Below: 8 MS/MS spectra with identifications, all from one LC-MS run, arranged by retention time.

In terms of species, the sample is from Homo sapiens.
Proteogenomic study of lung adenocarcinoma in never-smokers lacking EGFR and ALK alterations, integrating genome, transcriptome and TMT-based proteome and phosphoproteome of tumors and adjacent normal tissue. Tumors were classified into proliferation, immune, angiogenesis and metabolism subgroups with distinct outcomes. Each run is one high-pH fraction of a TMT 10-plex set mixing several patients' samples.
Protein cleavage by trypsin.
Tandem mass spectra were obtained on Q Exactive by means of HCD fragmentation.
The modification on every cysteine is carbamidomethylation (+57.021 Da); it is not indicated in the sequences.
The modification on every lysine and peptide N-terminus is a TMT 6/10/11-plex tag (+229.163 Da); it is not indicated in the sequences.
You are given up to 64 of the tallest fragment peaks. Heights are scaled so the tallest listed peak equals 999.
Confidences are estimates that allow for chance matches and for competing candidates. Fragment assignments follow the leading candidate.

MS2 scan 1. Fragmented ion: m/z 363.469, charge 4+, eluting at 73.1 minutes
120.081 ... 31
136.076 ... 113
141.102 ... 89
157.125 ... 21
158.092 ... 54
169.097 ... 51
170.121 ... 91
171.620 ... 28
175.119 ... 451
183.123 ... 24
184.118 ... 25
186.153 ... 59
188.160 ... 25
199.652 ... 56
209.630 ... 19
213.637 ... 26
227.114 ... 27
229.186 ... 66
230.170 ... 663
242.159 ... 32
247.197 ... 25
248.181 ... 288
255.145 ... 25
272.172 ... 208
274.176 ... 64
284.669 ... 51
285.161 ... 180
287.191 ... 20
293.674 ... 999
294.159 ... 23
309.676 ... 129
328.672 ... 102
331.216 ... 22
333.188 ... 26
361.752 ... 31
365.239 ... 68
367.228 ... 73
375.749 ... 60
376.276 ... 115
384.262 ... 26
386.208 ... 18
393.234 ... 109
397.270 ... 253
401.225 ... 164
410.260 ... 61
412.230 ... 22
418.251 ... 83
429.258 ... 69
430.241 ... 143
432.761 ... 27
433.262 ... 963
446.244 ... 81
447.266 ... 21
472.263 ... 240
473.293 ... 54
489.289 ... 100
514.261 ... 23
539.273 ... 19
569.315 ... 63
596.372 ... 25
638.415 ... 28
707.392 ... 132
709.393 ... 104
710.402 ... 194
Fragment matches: 175.119 -> y1+ +R, 331.216 -> y2+ +R, 418.251 -> y3+ +S, 209.630 -> y3++, 489.289 -> y4+ +A, 293.674 -> y5++ +P, 393.234 -> b1+ +Y, 375.749 -> b2++ +K, 433.262 -> b3++ +D, 158.092 -> y1-NH3+, 401.225 -> y3-NH3+, 472.263 -> y4-NH3+, 569.315 -> y5-NH3+, 284.669 -> y5-H2O++, 285.161 -> y5-NH3++, 365.239 -> a1+, 141.102 -> int(PA-CO), 169.097 -> int(PA), 412.230 -> int(PASR), 473.293 -> int(KD), 136.076 -> imm. Y, 230.170 -> whole tag
Peptide call: YKDPASRR
Posterior probability: 99%
Alternative assignments: nothing close

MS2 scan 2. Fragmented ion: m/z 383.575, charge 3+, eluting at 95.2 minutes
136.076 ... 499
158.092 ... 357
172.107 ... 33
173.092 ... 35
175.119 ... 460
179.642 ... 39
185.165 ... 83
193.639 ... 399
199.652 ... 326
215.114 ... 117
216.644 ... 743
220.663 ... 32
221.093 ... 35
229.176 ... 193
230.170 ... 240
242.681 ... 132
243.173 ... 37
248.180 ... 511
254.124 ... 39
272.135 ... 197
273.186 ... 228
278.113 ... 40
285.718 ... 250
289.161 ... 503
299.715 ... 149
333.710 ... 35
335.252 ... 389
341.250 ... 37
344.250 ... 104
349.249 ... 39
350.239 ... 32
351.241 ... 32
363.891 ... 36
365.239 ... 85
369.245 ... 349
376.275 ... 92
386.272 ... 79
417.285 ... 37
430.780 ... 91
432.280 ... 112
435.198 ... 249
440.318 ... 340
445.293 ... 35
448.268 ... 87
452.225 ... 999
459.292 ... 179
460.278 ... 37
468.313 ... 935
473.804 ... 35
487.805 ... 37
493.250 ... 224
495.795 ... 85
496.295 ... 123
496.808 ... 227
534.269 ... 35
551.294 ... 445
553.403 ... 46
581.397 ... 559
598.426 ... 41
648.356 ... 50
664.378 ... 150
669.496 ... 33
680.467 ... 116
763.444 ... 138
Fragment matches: 175.119 -> y1+ +R, 289.161 -> y3+ +GG, 452.225 -> y4+ +Y, 551.294 -> y5+ +V, 664.378 -> y6+ +L, 763.444 -> y7+ +V, 386.272 -> b1+ +R, 193.639 -> b1++, 243.173 -> b2++ +V, 598.426 -> b3+ +L, 299.715 -> b3++, 349.249 -> b4++ +V, 430.780 -> b5++ +Y, 459.292 -> b6++ +G, 487.805 -> b7++ +G, 158.092 -> y1-NH3+, 215.114 -> y2-NH3+, 272.135 -> y3-NH3+, 435.198 -> y4-NH3+, 534.269 -> y5-NH3+, 468.313 -> b2-NH3+, 581.397 -> b3-NH3+, 680.467 -> b4-NH3+, 221.093 -> int(YG), 278.113 -> int(YGG), 136.076 -> imm. Y, 230.170 -> whole tag
Peptide call: RVLVYGGR
Posterior probability: 99%
Alternative assignments: nothing close

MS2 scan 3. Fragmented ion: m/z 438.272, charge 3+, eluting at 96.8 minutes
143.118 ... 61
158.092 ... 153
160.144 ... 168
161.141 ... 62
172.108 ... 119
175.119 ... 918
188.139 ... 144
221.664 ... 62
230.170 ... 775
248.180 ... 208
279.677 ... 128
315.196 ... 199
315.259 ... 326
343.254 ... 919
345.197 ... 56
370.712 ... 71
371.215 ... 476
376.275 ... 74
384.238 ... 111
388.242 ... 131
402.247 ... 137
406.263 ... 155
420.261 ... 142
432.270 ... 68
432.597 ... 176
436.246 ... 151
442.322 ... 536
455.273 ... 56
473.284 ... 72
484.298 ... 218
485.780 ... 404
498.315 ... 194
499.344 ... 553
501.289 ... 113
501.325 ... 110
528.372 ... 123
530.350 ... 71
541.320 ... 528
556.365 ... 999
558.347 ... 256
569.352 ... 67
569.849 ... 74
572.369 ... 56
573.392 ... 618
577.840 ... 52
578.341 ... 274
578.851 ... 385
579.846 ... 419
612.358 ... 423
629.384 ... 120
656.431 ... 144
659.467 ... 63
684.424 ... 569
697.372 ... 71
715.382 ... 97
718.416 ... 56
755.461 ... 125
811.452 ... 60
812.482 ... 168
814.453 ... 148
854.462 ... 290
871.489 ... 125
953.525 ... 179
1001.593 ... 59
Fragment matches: 175.119 -> y1+ +R, 388.242 -> y3+ +GR, 501.325 -> y4+ +L, 558.347 -> y5+ +G, 279.677 -> y5++, 629.384 -> y6+ +A, 315.196 -> y6++, 871.489 -> y9+ +GGQ, 436.246 -> y9++, 485.780 -> y10++ +V, 343.254 -> b1+ +L, 442.322 -> b2+ +V, 499.344 -> b3+ +G, 556.365 -> b4+ +G, 684.424 -> b5+ +Q, 755.461 -> b6+ +A, 812.482 -> b7+ +G, 569.849 -> b10++ +LGR, 158.092 -> y1-NH3+, 371.215 -> y3-NH3+, 484.298 -> y4-NH3+, 541.320 -> y5-NH3+, 612.358 -> y6-NH3+, 370.712 -> y7-NH3++, 854.462 -> y9-NH3+, 953.525 -> y10-NH3+, 315.259 -> a1+, 528.372 -> a4+, 656.431 -> a5+, 432.270 -> p-H2O+++, 432.597 -> p-NH3+++, 384.238 -> int(GLGR), 230.170 -> whole tag
Peptide call: LVGGQAGLGRR
Posterior probability: 99%
Alternative assignments: nothing close

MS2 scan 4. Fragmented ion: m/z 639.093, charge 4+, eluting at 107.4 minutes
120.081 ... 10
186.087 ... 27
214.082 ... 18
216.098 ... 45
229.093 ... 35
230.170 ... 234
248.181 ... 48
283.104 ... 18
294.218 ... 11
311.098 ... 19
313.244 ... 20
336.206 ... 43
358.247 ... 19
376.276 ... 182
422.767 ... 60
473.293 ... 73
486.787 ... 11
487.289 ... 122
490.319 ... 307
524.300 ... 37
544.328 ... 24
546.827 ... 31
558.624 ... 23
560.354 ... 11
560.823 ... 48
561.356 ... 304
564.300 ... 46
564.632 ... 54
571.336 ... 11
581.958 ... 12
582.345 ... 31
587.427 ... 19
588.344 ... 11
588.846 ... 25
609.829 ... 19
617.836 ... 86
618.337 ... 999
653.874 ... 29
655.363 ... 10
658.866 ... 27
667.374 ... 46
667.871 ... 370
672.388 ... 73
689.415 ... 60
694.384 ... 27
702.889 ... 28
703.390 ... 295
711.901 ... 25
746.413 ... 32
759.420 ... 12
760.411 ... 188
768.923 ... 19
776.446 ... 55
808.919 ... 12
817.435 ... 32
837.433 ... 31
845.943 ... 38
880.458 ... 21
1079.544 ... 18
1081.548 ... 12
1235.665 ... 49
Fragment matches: 376.276 -> y1+ +K, 490.319 -> y2+ +N, 561.356 -> y3+ +A, 689.415 -> y4+ +Q, 776.446 -> y5+ +S, 587.427 -> b1+ +K, 294.218 -> b1++, 358.247 -> b2++ +Q, 422.767 -> b3++ +E, 487.289 -> b4++ +E, 560.823 -> b5++ +F, 1235.665 -> b6+ +D, 618.337 -> b6++, 667.871 -> b7++ +V, 703.390 -> b8++ +A, 760.411 -> b9++ +N, 817.435 -> b10++ +N, 845.943 -> b11++ +G, 473.293 -> y2-NH3+, 544.328 -> y3-NH3+, 672.388 -> y4-NH3+, 759.420 -> y5-NH3+, 609.829 -> b6-NH3++, 658.866 -> b7-H2O++, 694.384 -> b8-H2O++, 808.919 -> b10-NH3++, 837.433 -> b11-NH3++, 880.458 -> b12-H2O++, 186.087 -> int(AN), 216.098 -> int(SQ), 229.093 -> int(NN), 120.081 -> imm. F, 230.170 -> whole tag
Peptide call: KQEEFDVANNGSSQANK
Posterior probability: 99%
Alternative assignments: nothing close

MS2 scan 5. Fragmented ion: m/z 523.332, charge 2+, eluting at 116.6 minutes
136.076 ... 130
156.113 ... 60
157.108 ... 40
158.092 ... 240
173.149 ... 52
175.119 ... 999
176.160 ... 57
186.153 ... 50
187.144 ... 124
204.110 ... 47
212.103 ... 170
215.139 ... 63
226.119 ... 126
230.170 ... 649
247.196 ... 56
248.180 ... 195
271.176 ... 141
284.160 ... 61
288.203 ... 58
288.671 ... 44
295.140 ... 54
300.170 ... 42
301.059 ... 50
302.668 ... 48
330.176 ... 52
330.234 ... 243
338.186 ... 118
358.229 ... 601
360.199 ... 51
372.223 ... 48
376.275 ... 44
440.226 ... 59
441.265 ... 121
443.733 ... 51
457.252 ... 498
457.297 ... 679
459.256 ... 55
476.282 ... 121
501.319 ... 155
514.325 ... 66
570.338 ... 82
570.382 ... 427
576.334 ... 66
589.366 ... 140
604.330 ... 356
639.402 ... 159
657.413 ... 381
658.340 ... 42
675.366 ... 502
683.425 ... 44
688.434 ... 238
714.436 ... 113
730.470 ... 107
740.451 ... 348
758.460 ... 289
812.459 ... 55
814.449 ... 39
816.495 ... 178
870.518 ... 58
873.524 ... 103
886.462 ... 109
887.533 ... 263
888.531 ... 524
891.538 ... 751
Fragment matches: 175.119 -> y1+ +R, 288.203 -> y2+ +L, 476.282 -> y4+ +ST, 589.366 -> y5+ +L, 688.434 -> y6+ +V, 358.229 -> b1+ +Q, 457.297 -> b2+ +V, 570.382 -> b3+ +L, 657.413 -> b4+ +S, 758.460 -> b5+ +T, 157.108 -> y1-H2O+, 158.092 -> y1-NH3+, 271.176 -> y2-NH3+, 372.223 -> y3-NH3+, 459.256 -> y4-NH3+, 639.402 -> b4-H2O+, 740.451 -> b5-H2O+, 330.234 -> a1+, 730.470 -> a5+, 514.325 -> p-H2O++, 187.144 -> int(TL-CO), 215.139 -> int(TL), 230.170 -> whole tag
Peptide call: QVLSTLR
Posterior probability: 99%
Alternative assignments: nothing close

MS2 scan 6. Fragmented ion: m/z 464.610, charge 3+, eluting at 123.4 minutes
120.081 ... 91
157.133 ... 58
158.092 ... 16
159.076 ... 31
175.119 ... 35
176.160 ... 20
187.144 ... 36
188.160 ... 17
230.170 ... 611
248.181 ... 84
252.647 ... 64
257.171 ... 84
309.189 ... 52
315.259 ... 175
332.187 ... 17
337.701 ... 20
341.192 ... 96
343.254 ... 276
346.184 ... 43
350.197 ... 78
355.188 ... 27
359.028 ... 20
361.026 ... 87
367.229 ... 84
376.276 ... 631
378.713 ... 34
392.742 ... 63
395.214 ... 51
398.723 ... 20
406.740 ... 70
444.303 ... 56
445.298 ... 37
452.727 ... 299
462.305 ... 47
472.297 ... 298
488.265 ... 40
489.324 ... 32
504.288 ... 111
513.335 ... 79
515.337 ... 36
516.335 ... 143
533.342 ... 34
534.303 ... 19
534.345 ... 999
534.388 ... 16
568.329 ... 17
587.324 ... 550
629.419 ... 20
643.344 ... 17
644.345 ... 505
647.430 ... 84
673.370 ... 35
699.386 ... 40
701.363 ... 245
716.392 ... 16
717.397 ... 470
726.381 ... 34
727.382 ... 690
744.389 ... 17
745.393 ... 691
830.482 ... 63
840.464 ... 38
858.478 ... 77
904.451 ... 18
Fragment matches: 376.276 -> y1+ +K, 534.345 -> y3+ +AS, 647.430 -> y4+ +L, 343.254 -> b1+ +I, 472.297 -> b2+ +E, 587.324 -> b3+ +D, 644.345 -> b4+ +G, 745.393 -> b5+ +T, 858.478 -> b6+ +L, 445.298 -> y2-H2O+, 516.335 -> y3-H2O+, 629.419 -> y4-H2O+, 727.382 -> b5-H2O+, 840.464 -> b6-H2O+, 315.259 -> a1+, 444.303 -> a2+, 717.397 -> a5+, 830.482 -> a6+, 159.076 -> int(GT), 230.170 -> whole tag
Peptide call: IEDGTLASK
Posterior probability: 99%
Alternative assignments: nothing close

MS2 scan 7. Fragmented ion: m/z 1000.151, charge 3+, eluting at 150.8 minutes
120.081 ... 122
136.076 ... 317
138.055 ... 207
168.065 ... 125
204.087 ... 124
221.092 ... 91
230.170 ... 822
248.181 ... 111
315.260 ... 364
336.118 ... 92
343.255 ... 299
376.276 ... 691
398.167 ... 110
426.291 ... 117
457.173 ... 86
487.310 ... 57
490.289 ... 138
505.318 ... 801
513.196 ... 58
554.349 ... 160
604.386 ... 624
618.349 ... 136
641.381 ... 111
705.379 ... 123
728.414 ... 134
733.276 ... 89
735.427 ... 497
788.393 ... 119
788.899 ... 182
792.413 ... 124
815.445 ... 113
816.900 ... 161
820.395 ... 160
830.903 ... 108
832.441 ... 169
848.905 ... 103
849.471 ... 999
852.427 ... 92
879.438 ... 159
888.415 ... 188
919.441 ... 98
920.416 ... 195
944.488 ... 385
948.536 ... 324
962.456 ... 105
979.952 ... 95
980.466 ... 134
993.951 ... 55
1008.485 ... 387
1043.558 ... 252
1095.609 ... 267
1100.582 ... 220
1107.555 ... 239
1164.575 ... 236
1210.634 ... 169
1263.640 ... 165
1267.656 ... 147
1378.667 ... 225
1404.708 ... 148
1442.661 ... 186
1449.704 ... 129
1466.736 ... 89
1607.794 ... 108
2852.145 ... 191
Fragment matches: 376.276 -> y1+ +K, 505.318 -> y2+ +E, 604.386 -> y3+ +V, 735.427 -> y4+ +M, 849.471 -> y5+ +N, 948.536 -> y6+ +V, 1095.609 -> y7+ +F, 1210.634 -> y8+ +D, 1267.656 -> y9+ +G, 343.255 -> b1+ +I, 490.289 -> b2+ +M[Oxidation], 618.349 -> b3+ +Q, 705.379 -> b4+ +S, 792.413 -> b5+ +S, 879.438 -> b6+ +S, 1008.485 -> b7+ +E, 1107.555 -> b8+ +V, 1164.575 -> b9+ +G, 1442.661 -> b11+ +YD, 487.310 -> y2-H2O+, 832.441 -> y5-NH3+, 1607.794 -> y13-CH4SO+, 426.291 -> b2-CH4SO+, 554.349 -> b3-CH4SO+, 641.381 -> b4-CH4SO+, 728.414 -> b5-CH4SO+, 815.445 -> b6-CH4SO+, 944.488 -> b7-CH4SO+, 1043.558 -> b8-CH4SO+, 1100.582 -> b9-CH4SO+, 1263.640 -> b10-CH4SO+, 1378.667 -> b11-CH4SO+, 1449.704 -> b12-CH4SO+, 315.260 -> a1+, 221.092 -> int(GY), 336.118 -> int(GYD), 120.081 -> imm. F, 136.076 -> imm. Y, 230.170 -> whole tag
Peptide call: IM[Oxidation]QSSSEVGYDAM[Oxidation]AGDFVNMVEK
Posterior probability: 99%
Alternative assignments: nothing close

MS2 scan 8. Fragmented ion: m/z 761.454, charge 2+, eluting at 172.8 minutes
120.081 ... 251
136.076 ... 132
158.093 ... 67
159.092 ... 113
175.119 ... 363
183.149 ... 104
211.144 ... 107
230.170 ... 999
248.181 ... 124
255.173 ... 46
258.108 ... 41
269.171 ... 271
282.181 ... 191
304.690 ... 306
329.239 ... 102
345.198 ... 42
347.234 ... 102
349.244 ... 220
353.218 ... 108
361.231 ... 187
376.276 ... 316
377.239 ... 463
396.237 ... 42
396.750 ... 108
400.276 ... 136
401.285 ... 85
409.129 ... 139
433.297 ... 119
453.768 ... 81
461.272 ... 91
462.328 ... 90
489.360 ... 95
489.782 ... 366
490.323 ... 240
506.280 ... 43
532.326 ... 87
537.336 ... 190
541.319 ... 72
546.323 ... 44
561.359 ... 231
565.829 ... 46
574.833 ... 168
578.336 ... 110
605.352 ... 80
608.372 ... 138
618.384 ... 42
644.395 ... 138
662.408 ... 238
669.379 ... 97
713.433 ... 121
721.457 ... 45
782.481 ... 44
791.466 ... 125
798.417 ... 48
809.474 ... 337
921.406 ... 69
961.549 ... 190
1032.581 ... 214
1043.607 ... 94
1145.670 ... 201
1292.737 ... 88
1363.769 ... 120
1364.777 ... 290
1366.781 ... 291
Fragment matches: 175.119 -> y1+ +R, 713.433 -> y7+, 961.549 -> y9+ +TF, 1032.581 -> y10+ +A, 1145.670 -> y11+ +L, 377.239 -> b1+ +F, 490.323 -> b2+ +L, 561.359 -> b3+ +A, 662.408 -> b4+ +T, 809.474 -> b5+ +F, 158.093 -> y1-NH3+, 644.395 -> b4-H2O+, 791.466 -> b5-H2O+, 349.244 -> a1+, 462.328 -> a2+, 282.181 -> int(PLA), 353.218 -> int(PLAA), 120.081 -> imm. F, 230.170 -> whole tag
Peptide call: FLATFPLAAVSR
Posterior probability: 99%
Alternative assignments: nothing close